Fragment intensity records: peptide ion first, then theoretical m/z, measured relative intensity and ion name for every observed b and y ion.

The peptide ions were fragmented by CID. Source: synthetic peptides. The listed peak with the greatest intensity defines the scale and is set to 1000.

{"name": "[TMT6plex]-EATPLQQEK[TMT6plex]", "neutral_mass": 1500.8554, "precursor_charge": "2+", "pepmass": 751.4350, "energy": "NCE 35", "peakList": {"359.21": [230, "b1"], "376.28": [210, "y1"], "430.25": [300, "b2"], "486.29": [40, "y6(2+)"], "505.32": [130, "y2"], "531.30": [550, "b3"], "536.81": [10, "y7(2+)"], "628.35": [10, "b4"], "633.38": [200, "y3"], "741.43": [100, "b5"], "761.44": [80, "y4"], "869.49": [130, "b6"], "874.52": [60, "y5"], "971.57": [1000, "y6"], "997.55": [90, "b7"], "1072.62": [200, "y7"], "1126.59": [170, "b8"], "1143.66": [230, "y8"]}}

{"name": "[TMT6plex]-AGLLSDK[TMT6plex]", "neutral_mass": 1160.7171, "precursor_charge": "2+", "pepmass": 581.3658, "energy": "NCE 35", "peakList": {"301.21": [120, "b1"], "358.23": [110, "b2"], "376.28": [1000, "y1"], "471.31": [380, "b3"], "491.30": [80, "y2"], "584.40": [30, "b4"], "671.43": [80, "b5"], "691.42": [230, "y4"], "786.46": [800, "b6"], "804.50": [160, "y5"], "861.52": [240, "y6"]}}

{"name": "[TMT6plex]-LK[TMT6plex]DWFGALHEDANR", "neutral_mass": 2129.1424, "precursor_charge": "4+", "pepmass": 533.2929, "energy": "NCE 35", "peakList": {"175.12": [21, "y1"], "289.16": [21, "y2"], "343.25": [32, "b1"], "350.76": [32, "b2(2+)"], "360.20": [266, "y3"], "371.17": [617, "y6(2+)"], "408.27": [585, "b3(2+)"], "427.71": [85, "y7(2+)"], "463.23": [21, "y8(2+)"], "475.23": [383, "y4"], "477.55": [21, "y12(3+)"], "491.74": [43, "y9(2+)"], "501.31": [149, "b4(2+)"], "509.63": [245, "b9(3+)"], "552.65": [181, "b10(3+)"], "565.27": [32, "y10(2+)"], "574.85": [85, "b5(2+)"], "590.99": [500, "b11(3+)"], "603.36": [266, "b6(2+)"], "604.27": [1000, "y5"], "614.67": [64, "b12(3+)"], "638.88": [936, "b7(2+)"], "652.68": [106, "b13(3+)"], "658.31": [489, "y11(2+)"], "695.42": [1000, "b8(2+)"], "715.83": [11, "y12(2+)"], "741.33": [277, "y6"], "763.95": [43, "b9(2+)"], "815.54": [11, "b3"], "854.41": [32, "y7"], "982.47": [21, "y9"]}}

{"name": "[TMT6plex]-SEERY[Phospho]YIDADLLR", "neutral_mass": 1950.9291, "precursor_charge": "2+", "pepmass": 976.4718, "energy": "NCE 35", "peakList": {"288.20": [20, "y2"], "317.20": [10, "b1"], "401.29": [450, "y3"], "446.24": [110, "b2"], "489.77": [20, "y8(2+)"], "516.31": [60, "y4"], "569.24": [160, "b6(2+)"], "575.29": [70, "b3"], "587.35": [980, "y5"], "625.79": [30, "b7(2+)"], "683.30": [60, "b8(2+)"], "689.33": [50, "y10(2+)"], "702.38": [100, "y6"], "718.82": [40, "b9(2+)"], "731.39": [70, "b4"], "753.85": [20, "y11(2+)"], "776.33": [130, "b10(2+)"], "815.46": [70, "y7"], "818.37": [50, "y12(2+)"], "832.87": [90, "b11(2+)"], "889.42": [140, "b12(2+)"], "978.53": [10, "y8"], "1137.48": [50, "b6"], "1221.56": [50, "y9"], "1250.57": [50, "b7"], "1365.59": [1000, "b8"], "1377.66": [40, "y10"], "1436.63": [30, "b9"], "1506.70": [30, "y11"], "1551.66": [320, "b10"], "1664.74": [40, "b11"], "1777.82": [100, "b12"]}}

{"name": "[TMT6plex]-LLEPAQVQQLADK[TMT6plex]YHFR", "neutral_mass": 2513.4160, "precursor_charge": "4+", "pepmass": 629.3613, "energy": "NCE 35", "peakList": {"230.13": [64, "y3(2+)"], "322.19": [51, "y2"], "327.19": [13, "y5(3+)"], "343.25": [51, "b1"], "365.54": [13, "y6(3+)"], "389.22": [13, "y7(3+)"], "426.91": [26, "y8(3+)"], "456.34": [77, "b2"], "459.25": [51, "y3"], "469.60": [38, "y9(3+)"], "490.29": [372, "y5(2+)"], "545.31": [385, "y11(3+)"], "547.80": [218, "y6(2+)"], "583.32": [577, "y7(2+)"], "585.38": [1000, "b3"], "587.99": [154, "y12(3+)"], "611.67": [90, "y13(3+)"], "622.31": [38, "y4"], "639.86": [256, "y8(2+)"], "644.02": [231, "y14(3+)"], "682.43": [38, "b4"], "687.04": [26, "y15(3+)"], "703.89": [436, "y9(2+)"], "724.73": [26, "y16(3+)"], "731.75": [128, "b15(3+)"], "753.47": [321, "b5"], "767.92": [590, "y10(2+)"], "780.78": [90, "b16(3+)"], "817.45": [923, "y11(2+)"], "881.53": [641, "b6"], "917.00": [38, "y13(2+)"], "947.06": [13, "b13(2+)"], "979.57": [38, "y5"], "980.60": [128, "b7"], "1028.60": [26, "b14(2+)"], "1108.66": [26, "b8"]}}

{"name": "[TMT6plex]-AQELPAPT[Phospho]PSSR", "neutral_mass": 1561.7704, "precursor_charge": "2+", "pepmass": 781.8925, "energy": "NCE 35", "peakList": {"262.15": [20, "y2"], "301.21": [30, "b1"], "349.18": [20, "y3"], "398.17": [10, "y7(2+)"], "429.27": [90, "b2"], "446.24": [1000, "y4"], "446.70": [150, "y8(2+)"], "558.31": [180, "b3"], "627.25": [30, "y5"], "631.79": [10, "y11(2+)"], "671.39": [390, "b4"], "724.30": [750, "y6"], "768.45": [30, "b5"], "795.34": [50, "y7"], "839.48": [320, "b6"], "892.39": [130, "y8"], "936.54": [20, "b7"], "1005.48": [40, "y9"], "1117.55": [40, "b8"], "1134.52": [40, "y10"], "1388.67": [20, "b11"]}}

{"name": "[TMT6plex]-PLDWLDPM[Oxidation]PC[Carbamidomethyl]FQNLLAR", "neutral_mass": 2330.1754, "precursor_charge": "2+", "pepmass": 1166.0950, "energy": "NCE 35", "peakList": {"440.31": [30, "b2"], "555.33": [330, "b3"], "741.41": [70, "b4"], "854.50": [90, "b5"], "969.52": [1000, "b6"], "1118.58": [70, "y9"], "1213.61": [30, "b8"], "1362.67": [620, "y11"], "1477.69": [60, "y12"], "1590.78": [20, "y13"], "1776.86": [130, "y14"]}}

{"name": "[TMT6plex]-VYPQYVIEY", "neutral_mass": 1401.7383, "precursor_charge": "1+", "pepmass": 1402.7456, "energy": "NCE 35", "peakList": {"492.30": [260, "b2"], "589.35": [20, "b3"], "717.41": [190, "b4"], "880.48": [540, "b5"], "911.45": [140, "y7"], "979.55": [910, "b6"], "1074.51": [180, "y8"], "1092.63": [750, "b7"], "1221.67": [1000, "b8"]}}

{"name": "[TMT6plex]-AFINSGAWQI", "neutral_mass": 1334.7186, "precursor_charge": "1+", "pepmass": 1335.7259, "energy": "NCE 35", "peakList": {"448.28": [90, "b2"], "561.36": [130, "b3"], "675.40": [210, "b4"], "762.43": [150, "b5"], "775.37": [30, "y7"], "819.46": [250, "b6"], "888.46": [50, "y8"], "890.49": [680, "b7"], "1035.53": [60, "y9"], "1076.57": [640, "b8"], "1204.63": [1000, "b9"]}}